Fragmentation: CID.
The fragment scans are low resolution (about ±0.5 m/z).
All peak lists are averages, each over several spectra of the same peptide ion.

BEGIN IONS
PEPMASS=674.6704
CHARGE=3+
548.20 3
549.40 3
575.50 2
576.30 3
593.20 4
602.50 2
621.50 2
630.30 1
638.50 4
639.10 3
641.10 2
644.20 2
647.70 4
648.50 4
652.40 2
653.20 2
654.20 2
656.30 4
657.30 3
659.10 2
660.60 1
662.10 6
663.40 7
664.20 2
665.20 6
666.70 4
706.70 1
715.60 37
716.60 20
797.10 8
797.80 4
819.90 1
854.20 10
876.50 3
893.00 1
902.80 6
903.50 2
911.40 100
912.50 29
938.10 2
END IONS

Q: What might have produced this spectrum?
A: TVDNYPEYIQHLPGFTK
Estimated confidence: confident, 99%

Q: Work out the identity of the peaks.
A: 549.40 -> y_5, 593.20 -> b_5, 715.60 -> y_12++, 797.10 -> y_13++, 854.20 -> y_14++, 911.40 -> y_15++

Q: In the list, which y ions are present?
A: y5, y12, y13, y14 and y15.

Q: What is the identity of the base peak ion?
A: It is y_15++ at m/z 911.40: the last 15 residues (DNYPEYIQHLPGFTK), charge 2+.